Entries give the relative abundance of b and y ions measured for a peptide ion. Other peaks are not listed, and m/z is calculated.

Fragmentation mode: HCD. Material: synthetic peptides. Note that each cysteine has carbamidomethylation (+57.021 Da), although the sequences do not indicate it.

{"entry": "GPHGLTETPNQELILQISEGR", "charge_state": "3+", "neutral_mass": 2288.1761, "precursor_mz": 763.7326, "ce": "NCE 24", "mz": [802.442, 687.836, 689.358, 744.378, 448.215, 631.294, 561.299, 915.526, 793.384, 800.920, 1028.610, 748.907, 566.773, 361.183, 232.140, 864.949, 921.491, 1157.652, 692.336, 401.725, 1004.480, 1374.665, 502.743, 563.294, 462.246, 514.809, 458.267, 799.431, 1261.581, 345.182, 965.007, 1487.749, 643.359, 1132.538, 175.119, 445.722, 579.330, 1285.711, 1600.833, 890.437, 397.196, 349.162, 292.140], "rel": [1000, 803, 768, 618, 593, 581, 522, 469, 336, 262, 226, 214, 200, 189, 159, 143, 113, 101, 92, 78, 71, 64, 52, 51, 51, 49, 46, 44, 43, 42, 33, 28, 26, 22, 20, 19, 18, 17, 17, 16, 13, 10, 9], "ann": ["y7", "b13 2+", "y6", "b14 2+", "y4", "b12 2+", "y5", "y8", "b8", "b15 2+", "y9", "y13 2+", "b11 2+", "y3", "y2", "b16 2+", "b17 2+", "y10", "b7", "y7 2+", "b10", "b13", "b10 2+", "b6", "b5", "y9 2+", "y8 2+", "y14 2+", "b12", "y6 2+", "b18 2+", "b14", "y11 2+", "b11", "y1", "b9 2+", "y10 2+", "y11", "b15", "b9", "b8 2+", "b4", "b3"]}

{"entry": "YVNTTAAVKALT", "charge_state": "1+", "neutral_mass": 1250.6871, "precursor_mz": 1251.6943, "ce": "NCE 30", "mz": [1019.552, 1132.636, 721.352, 432.282, 820.420, 650.314, 531.350, 377.182, 602.387, 478.230, 948.515, 579.277, 263.139, 673.424, 989.563, 774.472], "rel": [1000, 620, 440, 369, 304, 172, 169, 135, 120, 100, 79, 76, 74, 56, 28, 27], "ann": ["b10", "b11", "b7", "y4", "b8", "b6", "y5", "b3", "y6", "b4", "b9", "b5", "b2", "y7", "y10", "y8"]}

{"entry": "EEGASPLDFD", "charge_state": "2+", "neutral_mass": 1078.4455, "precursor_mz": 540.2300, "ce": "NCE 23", "mz": [134.045, 281.113, 821.368, 799.347, 259.092, 396.140, 684.320, 946.415], "rel": [1000, 995, 195, 152, 123, 111, 87, 79], "ann": ["y1", "y2", "y8", "b8", "b2", "y3", "b7", "b9"]}

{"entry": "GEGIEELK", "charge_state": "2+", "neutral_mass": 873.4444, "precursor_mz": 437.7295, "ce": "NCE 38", "mz": [147.113, 260.197, 688.388, 187.071, 518.282, 244.093, 389.239, 631.366], "rel": [1000, 921, 826, 819, 521, 278, 270, 151], "ann": ["y1", "y2", "y6", "b2", "y4", "b3", "y3", "y5"]}

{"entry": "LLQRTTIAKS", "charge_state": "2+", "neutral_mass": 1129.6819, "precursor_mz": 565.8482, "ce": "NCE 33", "mz": [897.552, 826.515, 234.145, 713.430, 305.182, 904.521, 513.327, 227.175, 357.219, 509.306, 511.335, 1017.605, 612.383, 418.266, 776.462, 452.764, 106.050, 413.761, 1025.647, 449.279, 620.361], "rel": [1000, 468, 289, 190, 125, 97, 76, 57, 53, 51, 37, 26, 22, 22, 20, 20, 15, 10, 9, 9, 7], "ann": ["b8", "b7", "y2", "b6", "y3", "y8", "b9 2+", "b2", "b6 2+", "y9 2+", "b4", "y9", "b5", "y4", "y7", "y8 2+", "y1", "b7 2+", "b9", "b8 2+", "y6"]}

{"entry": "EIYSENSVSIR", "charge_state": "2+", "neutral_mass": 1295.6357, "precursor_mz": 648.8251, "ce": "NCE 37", "mz": [891.453, 1054.516, 675.378, 804.421, 375.235, 243.134, 175.119, 561.336, 474.303, 288.203, 1167.600], "rel": [1000, 900, 548, 452, 287, 283, 278, 256, 130, 48, 20], "ann": ["y8", "y9", "y6", "y7", "y3", "b2", "y1", "y5", "y4", "y2", "y10"]}

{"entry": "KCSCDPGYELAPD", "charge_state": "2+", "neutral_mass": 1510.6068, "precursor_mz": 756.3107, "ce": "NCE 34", "mz": [231.098, 651.223, 1097.403, 805.297, 302.135, 968.360, 1281.524, 484.684, 549.205, 1210.487, 403.152, 289.133, 376.165, 605.747, 536.196, 134.045, 374.641], "rel": [1000, 174, 136, 87, 75, 60, 47, 25, 25, 25, 20, 17, 9, 8, 8, 6, 6], "ann": ["y2", "b5", "b9", "b7", "y3", "b8", "b11", "b8 2+", "b9 2+", "b10", "b7 2+", "b2", "b3", "b10 2+", "b4", "y1", "b6 2+"]}

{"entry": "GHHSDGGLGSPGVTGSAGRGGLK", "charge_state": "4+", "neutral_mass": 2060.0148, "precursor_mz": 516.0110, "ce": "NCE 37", "mz": [578.825, 903.501, 386.219, 530.299, 452.254, 648.248, 802.453, 409.681, 147.113, 1059.591, 818.354, 501.788, 745.432, 324.628, 401.730, 381.170, 650.852, 658.399, 195.088, 587.362, 761.333, 453.197, 591.227, 1002.569, 373.219, 622.341, 332.147, 374.240, 534.206, 905.386, 296.117, 419.179, 267.606], "rel": [1000, 708, 633, 588, 582, 527, 501, 249, 245, 213, 198, 181, 180, 170, 169, 163, 156, 152, 147, 131, 125, 113, 98, 88, 77, 75, 73, 58, 56, 47, 42, 40, 29], "ann": ["y13 2+", "y10", "y13 3+", "y12 2+", "y10 2+", "b7", "y9", "b9 2+", "y1", "y12", "b9", "y11 2+", "y8", "b7 2+", "y9 2+", "b8 2+", "y15 2+", "y7", "b2", "y6", "b8", "b10 2+", "b6", "y11", "y8 2+", "y14 2+", "b3", "y4", "b5", "b10", "b6 2+", "b4", "b5 2+"]}

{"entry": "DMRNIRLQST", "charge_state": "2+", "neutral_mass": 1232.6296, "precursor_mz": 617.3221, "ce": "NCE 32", "mz": [559.809, 831.468, 557.793, 393.706, 604.341, 717.425, 207.098, 494.288, 514.277, 120.066, 403.176, 517.219, 450.248, 630.303, 247.075], "rel": [1000, 34, 30, 26, 23, 21, 21, 20, 17, 16, 15, 13, 12, 12, 9], "ann": ["y9 2+", "y7", "b9 2+", "b6 2+", "y5", "y6", "y2", "y8 2+", "b8 2+", "y1", "b3", "b4", "b7 2+", "b5", "b2"]}

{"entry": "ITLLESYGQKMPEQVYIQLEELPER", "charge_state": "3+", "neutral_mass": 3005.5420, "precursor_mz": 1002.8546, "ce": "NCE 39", "mz": [215.139, 175.119, 401.214, 514.298, 328.223, 772.384, 1013.526, 885.468, 1126.610, 1289.674, 643.341, 1742.896, 1264.661], "rel": [1000, 812, 470, 446, 395, 361, 329, 307, 286, 274, 272, 260, 80], "ann": ["b2", "y1", "y3", "y4", "b3", "y6", "y8", "y7", "y9", "y10", "y5", "y14", "b11"]}